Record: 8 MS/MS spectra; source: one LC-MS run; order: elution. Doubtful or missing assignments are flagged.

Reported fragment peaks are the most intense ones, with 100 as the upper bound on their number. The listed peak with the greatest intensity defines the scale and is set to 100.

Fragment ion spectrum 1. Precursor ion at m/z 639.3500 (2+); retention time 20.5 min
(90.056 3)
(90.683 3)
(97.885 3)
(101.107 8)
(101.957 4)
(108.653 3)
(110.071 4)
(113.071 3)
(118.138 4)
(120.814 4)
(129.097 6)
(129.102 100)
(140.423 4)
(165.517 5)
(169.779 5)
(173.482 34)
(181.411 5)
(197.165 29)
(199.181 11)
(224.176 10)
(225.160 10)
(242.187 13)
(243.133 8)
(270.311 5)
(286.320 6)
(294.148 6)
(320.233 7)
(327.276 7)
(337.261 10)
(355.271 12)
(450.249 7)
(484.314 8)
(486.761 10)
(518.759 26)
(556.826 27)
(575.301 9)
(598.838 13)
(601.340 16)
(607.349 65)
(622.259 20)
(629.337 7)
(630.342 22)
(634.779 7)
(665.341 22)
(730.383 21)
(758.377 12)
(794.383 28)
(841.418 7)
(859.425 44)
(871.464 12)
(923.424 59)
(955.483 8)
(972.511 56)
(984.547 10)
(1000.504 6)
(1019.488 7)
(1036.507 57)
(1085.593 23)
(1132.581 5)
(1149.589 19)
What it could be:
  KLIEESQRKM[Oxidation] (0.99)
Order taken from the database: S6-Q7
Explained peaks:
- 101.11: a_1
- 224.18: b_2-H2O
- 225.16: b_2-NH3
- 242.19: b_2
- 294.15: y_2
- 327.28: a_3
- 337.26: b_3-H2O
- 355.27: b_3
- 450.25: y_3
- 484.31: b_4
- 486.76: y_8-CH4SO^2
- 518.76: y_8^2
- 556.83: b_9^2
- 575.30: y_9^2
- 601.34: y_5-CH4SO
- 607.35: parent-CH4SO^2
- 630.34: parent-H2O^2
- 665.34: y_5
- 730.38: y_6-CH4SO
- 794.38: y_6
- 859.43: y_7-CH4SO
- 923.42: y_7
- 972.51: y_8-CH4SO
- 984.55: b_8
- 1019.49: y_8-NH3
- 1036.51: y_8
- 1085.59: y_9-CH4SO
- 1149.59: y_9

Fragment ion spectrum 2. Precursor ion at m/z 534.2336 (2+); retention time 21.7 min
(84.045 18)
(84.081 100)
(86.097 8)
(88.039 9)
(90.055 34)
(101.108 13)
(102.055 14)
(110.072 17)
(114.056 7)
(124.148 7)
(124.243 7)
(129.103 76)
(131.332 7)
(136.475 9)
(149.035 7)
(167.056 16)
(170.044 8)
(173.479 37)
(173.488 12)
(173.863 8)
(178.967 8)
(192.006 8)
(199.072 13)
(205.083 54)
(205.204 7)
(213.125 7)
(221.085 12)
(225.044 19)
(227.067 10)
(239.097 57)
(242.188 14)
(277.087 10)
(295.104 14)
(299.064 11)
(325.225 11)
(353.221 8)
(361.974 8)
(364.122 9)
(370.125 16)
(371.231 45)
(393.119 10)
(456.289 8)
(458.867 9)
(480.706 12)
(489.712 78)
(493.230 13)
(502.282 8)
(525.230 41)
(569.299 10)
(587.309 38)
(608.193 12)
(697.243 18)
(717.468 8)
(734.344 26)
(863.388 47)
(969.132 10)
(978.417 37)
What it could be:
  KLESEM[Oxidation]EDA (0.99)
Order taken from the database: K1-L2, S4-E5
Explained peaks:
- 84.05: immonium E-H2O
- 84.08: immonium K-NH3
- 86.10: immonium L/I
- 88.04: immonium D
- 90.06: y_1
- 101.11: a_1
- 102.06: immonium E
- 205.08: y_2
- 242.19: b_2
- 277.09: internal EM[Oxidation]
- 353.22: b_3-H2O
- 364.12: internal SEM[Oxidation]
- 371.23: b_3
- 480.71: b_8-H2O^2
- 489.71: b_8^2
- 525.23: parent-H2O^2
- 569.30: b_5-H2O
- 587.31: b_5
- 697.24: y_6
- 734.34: b_6
- 863.39: b_7
- 978.42: b_8

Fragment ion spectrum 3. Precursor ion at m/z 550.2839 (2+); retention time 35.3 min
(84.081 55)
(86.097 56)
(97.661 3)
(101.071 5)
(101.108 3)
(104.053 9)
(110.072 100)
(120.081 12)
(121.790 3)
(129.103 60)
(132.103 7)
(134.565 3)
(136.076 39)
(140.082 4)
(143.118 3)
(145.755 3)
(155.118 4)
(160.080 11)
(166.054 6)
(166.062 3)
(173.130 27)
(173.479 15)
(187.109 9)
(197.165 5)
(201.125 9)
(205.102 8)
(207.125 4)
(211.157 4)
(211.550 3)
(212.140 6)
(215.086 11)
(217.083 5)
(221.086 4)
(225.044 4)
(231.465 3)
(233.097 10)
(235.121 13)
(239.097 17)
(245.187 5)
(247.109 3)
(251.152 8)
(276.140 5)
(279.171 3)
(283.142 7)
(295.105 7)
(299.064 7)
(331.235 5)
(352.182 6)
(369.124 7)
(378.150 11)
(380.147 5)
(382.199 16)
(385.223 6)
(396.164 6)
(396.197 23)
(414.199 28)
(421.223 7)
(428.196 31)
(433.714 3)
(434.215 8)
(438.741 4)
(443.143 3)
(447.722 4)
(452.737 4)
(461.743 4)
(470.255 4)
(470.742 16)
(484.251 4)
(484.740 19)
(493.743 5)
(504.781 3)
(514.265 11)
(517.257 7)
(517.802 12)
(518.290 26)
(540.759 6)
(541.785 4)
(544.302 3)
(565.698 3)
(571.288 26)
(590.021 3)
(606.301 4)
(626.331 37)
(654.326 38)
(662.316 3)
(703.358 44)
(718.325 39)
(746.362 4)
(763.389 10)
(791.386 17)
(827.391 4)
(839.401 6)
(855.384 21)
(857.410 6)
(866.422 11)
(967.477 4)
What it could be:
  RVEEGM[Oxidation]HLL (0.80)
Explained peaks:
- 86.10: immonium L/I
- 104.05: immonium M
- 110.07: immonium H
- 132.10: y_1
- 245.19: y_2
- 385.22: b_3
- 428.20: b_7^2
- 484.74: b_8^2
- 514.27: b_4
- 518.29: parent-CH4SO^2
- 571.29: b_5
- 654.33: b_6-CH4SO
- 718.33: b_6
- 791.39: b_7-CH4SO
- 827.39: a_7
- 855.38: b_7

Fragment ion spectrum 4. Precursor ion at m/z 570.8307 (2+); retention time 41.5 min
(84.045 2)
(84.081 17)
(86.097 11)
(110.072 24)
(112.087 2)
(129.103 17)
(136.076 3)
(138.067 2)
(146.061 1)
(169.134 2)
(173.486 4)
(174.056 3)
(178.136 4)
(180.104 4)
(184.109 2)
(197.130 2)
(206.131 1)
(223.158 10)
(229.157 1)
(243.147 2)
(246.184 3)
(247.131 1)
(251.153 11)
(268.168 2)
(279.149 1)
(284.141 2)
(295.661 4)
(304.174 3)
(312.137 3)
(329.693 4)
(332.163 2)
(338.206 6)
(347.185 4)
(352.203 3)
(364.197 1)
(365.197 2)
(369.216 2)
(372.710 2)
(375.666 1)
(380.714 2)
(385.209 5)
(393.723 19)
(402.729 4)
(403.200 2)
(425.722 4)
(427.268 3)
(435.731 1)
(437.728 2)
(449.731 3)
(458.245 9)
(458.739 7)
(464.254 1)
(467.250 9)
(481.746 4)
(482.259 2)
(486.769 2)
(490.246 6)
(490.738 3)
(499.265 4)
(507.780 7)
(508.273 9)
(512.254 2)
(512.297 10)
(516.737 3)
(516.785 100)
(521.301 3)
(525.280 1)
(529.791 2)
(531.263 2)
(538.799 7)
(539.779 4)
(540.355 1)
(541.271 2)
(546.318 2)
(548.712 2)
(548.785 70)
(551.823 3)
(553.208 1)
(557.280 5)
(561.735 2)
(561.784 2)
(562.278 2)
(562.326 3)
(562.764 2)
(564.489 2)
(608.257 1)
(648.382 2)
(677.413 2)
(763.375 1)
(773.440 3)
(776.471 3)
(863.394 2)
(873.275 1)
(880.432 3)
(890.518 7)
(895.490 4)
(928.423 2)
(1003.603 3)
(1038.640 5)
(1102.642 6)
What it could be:
  HIGGSPFKAKV (0.60)
Explained peaks:
- 84.08: immonium K-NH3
- 86.10: immonium L/I
- 110.07: immonium H
- 223.16: a_2
- 229.16: y_2-NH3
- 246.18: y_2
- 251.15: b_2
- 347.19: b_4-H2O
- 365.20: b_4
- 512.30: b_10^2
- 562.33: parent-NH3^2
- 776.47: y_7
- 890.52: y_9
- 895.49: b_9
- 1003.60: y_10

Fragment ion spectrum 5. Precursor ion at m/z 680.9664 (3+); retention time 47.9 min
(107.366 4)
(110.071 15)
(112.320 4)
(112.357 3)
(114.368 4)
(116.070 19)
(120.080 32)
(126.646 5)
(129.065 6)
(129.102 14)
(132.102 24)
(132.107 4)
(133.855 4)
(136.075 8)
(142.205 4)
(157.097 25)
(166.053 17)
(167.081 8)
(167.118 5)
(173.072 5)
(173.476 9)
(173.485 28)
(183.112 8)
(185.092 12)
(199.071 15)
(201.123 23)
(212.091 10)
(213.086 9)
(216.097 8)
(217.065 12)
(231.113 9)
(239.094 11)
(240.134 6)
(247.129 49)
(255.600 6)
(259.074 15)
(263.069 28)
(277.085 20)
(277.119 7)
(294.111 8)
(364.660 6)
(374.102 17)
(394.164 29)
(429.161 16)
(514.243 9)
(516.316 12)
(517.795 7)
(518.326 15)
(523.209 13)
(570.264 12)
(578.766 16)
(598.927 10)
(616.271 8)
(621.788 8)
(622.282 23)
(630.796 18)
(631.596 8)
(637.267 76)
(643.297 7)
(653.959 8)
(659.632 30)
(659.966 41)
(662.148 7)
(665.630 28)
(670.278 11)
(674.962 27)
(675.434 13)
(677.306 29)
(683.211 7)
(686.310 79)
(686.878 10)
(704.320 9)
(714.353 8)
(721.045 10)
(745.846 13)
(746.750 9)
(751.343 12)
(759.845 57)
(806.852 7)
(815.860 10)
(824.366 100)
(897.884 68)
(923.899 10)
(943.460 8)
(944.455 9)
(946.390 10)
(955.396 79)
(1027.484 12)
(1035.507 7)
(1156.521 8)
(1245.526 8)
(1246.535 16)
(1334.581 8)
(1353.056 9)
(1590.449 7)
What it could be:
  SPEDKRAGGEESQFEM[Oxidation]DI (0.99)
Order taken from the database: S1-P2, E3-D4, K5-E10
Explained peaks:
- 120.08: immonium F
- 129.07: internal AG
- 132.10: y_1
- 157.10: a_2
- 167.08: b_2-H2O
- 185.09: b_2
- 216.10: internal SQ
- 247.13: y_2
- 259.07: internal EM[Oxidation]-H2O
- 263.07: internal M[Oxidation]D
- 277.09: internal EM[Oxidation]
- 277.12: internal FE
- 394.16: y_3
- 429.16: b_4
- 514.24: b_10^2
- 523.21: y_4
- 578.77: b_11^2
- 622.28: b_12^2
- 659.63: parent-CH4SO^3
- 659.97: parent-CH4SO^3 isotope
- 670.28: y_5
- 674.96: parent-H2O^3
- 677.31: b_13-H2O^2
- 686.31: b_13^2
- 759.85: b_14^2
- 815.86: b_15-NH3^2
- 824.37: b_15^2
- 897.88: b_16^2
- 946.39: b_17-H2O^2
- 955.40: b_17^2
- 1027.48: b_10
- 1156.52: b_11

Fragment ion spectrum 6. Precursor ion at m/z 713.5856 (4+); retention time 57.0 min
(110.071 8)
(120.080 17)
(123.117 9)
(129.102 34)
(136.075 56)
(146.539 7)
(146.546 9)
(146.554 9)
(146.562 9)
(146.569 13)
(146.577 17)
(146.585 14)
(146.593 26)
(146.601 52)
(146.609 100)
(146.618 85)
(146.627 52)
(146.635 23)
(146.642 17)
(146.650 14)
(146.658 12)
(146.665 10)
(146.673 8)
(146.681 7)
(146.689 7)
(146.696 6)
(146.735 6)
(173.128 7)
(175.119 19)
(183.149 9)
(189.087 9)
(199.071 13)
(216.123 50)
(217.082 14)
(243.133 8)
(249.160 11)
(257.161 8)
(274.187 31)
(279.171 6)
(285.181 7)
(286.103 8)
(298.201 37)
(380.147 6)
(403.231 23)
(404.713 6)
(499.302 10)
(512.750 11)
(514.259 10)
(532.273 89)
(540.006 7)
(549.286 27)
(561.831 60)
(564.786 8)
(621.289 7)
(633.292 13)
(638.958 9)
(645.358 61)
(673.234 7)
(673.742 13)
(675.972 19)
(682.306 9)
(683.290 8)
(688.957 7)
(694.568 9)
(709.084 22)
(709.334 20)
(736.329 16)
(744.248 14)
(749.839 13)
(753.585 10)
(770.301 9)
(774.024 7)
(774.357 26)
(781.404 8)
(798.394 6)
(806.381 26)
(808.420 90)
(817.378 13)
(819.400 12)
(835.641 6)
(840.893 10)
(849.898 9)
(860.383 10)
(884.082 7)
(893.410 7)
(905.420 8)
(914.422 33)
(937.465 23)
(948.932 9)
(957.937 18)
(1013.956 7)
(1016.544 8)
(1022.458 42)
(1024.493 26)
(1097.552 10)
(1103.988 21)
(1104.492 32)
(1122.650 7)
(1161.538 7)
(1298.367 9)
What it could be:
  KM[Oxidation]YSEDKPLSSESLSESEYIEEVR (0.99)
Order taken from the database: K1-D6, K7-S13
Explained peaks:
- 136.08: immonium Y
- 175.12: y_1
- 257.16: y_2-NH3
- 274.19: y_2
- 380.15: internal YSE
- 403.23: y_3
- 404.71: y_6^2
- 512.75: y_8^2
- 514.26: y_4-H2O
- 532.27: y_4
- 633.29: b_11-NH3^2
- 638.96: b_17^3
- 645.36: y_5
- 709.08: parent-H2O^4
- 709.33: parent-NH3^4
- 736.33: b_19^3
- 749.84: b_13^2
- 770.30: b_6
- 774.02: b_20^3
- 806.38: b_14^2
- 808.42: y_6
- 840.89: b_15-H2O^2
- 849.90: b_15^2
- 905.42: b_16-H2O^2
- 914.42: b_16^2
- 937.47: y_7
- 948.93: b_17-H2O^2
- 957.94: b_17^2
- 1022.46: b_18^2
- 1024.49: y_8
- 1103.99: b_19^2
- 1104.49: b_19^2 isotope

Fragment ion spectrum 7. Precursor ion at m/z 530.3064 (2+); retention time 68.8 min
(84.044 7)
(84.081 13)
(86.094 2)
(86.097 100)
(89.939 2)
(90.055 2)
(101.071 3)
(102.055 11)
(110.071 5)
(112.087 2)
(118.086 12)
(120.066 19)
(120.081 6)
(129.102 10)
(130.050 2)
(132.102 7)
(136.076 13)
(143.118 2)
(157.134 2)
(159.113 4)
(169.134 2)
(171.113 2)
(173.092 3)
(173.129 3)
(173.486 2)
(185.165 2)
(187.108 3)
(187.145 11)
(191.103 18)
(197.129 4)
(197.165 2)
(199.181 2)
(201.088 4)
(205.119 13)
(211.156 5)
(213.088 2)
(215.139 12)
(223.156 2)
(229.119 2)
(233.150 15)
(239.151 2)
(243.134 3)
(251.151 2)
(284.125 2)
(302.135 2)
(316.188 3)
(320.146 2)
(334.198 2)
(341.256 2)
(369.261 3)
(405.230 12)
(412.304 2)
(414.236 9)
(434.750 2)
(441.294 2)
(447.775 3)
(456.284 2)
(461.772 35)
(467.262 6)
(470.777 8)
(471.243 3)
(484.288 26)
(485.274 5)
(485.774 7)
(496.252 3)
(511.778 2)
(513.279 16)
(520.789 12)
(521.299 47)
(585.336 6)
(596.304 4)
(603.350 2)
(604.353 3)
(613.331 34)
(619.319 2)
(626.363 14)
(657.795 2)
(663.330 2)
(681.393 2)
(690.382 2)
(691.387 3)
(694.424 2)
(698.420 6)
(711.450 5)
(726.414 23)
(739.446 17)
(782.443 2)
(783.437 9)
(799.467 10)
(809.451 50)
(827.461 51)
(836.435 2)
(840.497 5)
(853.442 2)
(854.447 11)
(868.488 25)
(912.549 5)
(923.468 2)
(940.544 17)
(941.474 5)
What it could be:
  RVLDELTLT (0.95)
Order taken from the database: R1-L3
Explained peaks:
- 84.04: immonium E-H2O
- 86.10: immonium L/I
- 102.06: y_1-H2O
- 112.09: immonium R-NH3
- 120.07: y_1
- 215.14: y_2-H2O
- 229.12: internal LD
- 233.15: y_2
- 239.15: b_2-NH3
- 243.13: internal EL
- 316.19: y_3-H2O
- 334.20: y_3
- 369.26: b_3
- 405.23: b_7-H2O^2
- 414.24: b_7^2
- 461.77: b_8-H2O^2
- 467.26: b_4-NH3
- 470.78: b_8^2
- 471.24: internal LDEL
- 484.29: b_4
- 521.30: parent-H2O^2
- 585.34: a_5
- 596.30: b_5-NH3
- 613.33: b_5
- 698.42: a_6
- 726.41: b_6
- 799.47: a_7
- 809.45: b_7-H2O
- 827.46: b_7
- 912.55: a_8
- 940.54: b_8
Likely co-fragmented peptide: KIVDFSYSV, 2+, precursor 529.28. Ions: y_1 118.09, y_2 205.12, b_3 341.26, b_4 456.28, b_5 603.35, b_6 690.38, b_7 853.44

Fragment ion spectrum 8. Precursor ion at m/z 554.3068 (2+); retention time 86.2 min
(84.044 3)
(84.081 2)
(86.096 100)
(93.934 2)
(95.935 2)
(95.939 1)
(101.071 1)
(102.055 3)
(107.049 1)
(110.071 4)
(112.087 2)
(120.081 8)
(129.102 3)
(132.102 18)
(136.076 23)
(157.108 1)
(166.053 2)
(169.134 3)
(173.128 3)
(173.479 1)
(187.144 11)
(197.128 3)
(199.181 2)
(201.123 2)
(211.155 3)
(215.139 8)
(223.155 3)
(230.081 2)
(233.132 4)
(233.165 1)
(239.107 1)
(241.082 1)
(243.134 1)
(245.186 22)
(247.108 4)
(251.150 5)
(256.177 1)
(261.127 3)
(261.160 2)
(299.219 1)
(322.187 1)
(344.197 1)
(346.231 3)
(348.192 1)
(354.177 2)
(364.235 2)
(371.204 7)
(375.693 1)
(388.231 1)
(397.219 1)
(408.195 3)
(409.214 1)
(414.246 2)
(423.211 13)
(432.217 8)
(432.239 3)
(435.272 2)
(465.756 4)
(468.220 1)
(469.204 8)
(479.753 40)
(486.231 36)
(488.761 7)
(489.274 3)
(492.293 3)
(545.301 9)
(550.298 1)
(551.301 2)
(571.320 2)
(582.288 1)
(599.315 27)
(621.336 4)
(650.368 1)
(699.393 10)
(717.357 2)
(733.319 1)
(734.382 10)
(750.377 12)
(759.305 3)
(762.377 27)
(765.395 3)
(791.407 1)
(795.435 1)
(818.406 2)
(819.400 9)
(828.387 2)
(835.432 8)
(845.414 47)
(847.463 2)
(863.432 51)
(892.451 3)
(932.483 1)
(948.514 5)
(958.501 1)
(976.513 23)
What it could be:
  RVDDLYTLL (0.99)
Order taken from the database: R1-V2
Explained peaks:
- 86.10: immonium L/I
- 112.09: immonium R-NH3
- 132.10: y_1
- 136.08: immonium Y
- 187.14: internal TL-CO
- 197.13: internal TL-H2O
- 215.14: internal TL
- 245.19: y_2
- 256.18: b_2
- 346.23: y_3
- 354.18: b_3-NH3
- 371.20: b_3
- 423.21: b_7-H2O^2
- 432.22: b_7^2
- 468.22: b_4-H2O
- 469.20: b_4-NH3
- 479.75: b_8-H2O^2
- 486.23: b_4
- 488.76: b_8^2
- 545.30: parent-H2O^2
- 571.32: a_5
- 582.29: b_5-NH3
- 599.32: b_5
- 734.38: a_6
- 762.38: b_6
- 835.43: a_7
- 845.41: b_7-H2O
- 863.43: b_7
- 948.51: a_8
- 958.50: b_8-H2O
- 976.51: b_8

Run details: Sample from Homo sapiens. A protease was not used on the sample before the peptides were measured. The fragmentation method was HCD, and the measurements were made on Orbitrap Fusion.